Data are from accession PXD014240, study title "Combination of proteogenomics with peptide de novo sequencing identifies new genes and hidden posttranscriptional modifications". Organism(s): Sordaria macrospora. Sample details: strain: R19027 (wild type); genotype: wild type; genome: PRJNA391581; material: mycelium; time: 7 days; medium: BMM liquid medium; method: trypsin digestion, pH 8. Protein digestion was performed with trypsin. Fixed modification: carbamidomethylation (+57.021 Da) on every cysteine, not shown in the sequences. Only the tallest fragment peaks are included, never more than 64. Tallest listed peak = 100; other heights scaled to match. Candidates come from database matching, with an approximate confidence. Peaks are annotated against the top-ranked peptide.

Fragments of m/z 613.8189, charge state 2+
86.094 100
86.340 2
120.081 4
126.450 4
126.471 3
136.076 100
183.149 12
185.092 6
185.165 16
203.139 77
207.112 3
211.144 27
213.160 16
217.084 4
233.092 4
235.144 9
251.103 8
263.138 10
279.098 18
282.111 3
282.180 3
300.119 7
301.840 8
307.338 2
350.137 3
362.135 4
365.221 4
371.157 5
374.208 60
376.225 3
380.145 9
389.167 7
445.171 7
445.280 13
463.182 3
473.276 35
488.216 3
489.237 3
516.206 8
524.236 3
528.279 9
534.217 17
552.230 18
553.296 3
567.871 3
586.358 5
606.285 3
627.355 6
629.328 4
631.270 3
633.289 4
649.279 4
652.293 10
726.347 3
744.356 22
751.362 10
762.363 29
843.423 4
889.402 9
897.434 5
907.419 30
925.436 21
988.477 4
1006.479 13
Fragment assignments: y2 +LA at 203.139, b2 +YD at 279.098, b3 +T at 380.145, b5 +TA at 552.230, b6 +P at 649.279, b7 +L at 762.363, b8 +Y at 925.436, b3-H2O at 362.135, b4-H2O at 463.182, b5-H2O at 534.217, b6-H2O at 631.270, b7-H2O at 744.356, b8-H2O at 907.419, b9-H2O at 1006.479, a2 at 251.103, a5 at 524.236, a8 at 897.434, internal PL-CO at 183.149, internal VL-CO at 185.165, internal PL at 211.144, internal VL at 213.160, internal DT at 217.084, internal YV-CO at 235.144, internal YV at 263.138, internal APL at 282.180, internal PLY at 374.208, internal LYV at 376.225, internal DTTA at 389.167, internal PLYV at 473.276, internal PLYVL at 586.358, imm(Y) at 136.076
Plausible peptides:
* YDTTAPLYVLA (near certain, 99%)
PTMs: none | Chemical formula: C58H87N11O18 | Calculated monoisotopic mass: 1225.6231 Da | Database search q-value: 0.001 | Source protein: alpha-amylase (SMACR_03618, A0A8S9A1M9) | Protein's organism: Sordaria macrospora | Termini: one end was not made by the enzyme | Order not fixed by the main ion series: Y1-D2, T4-A5, L10-A11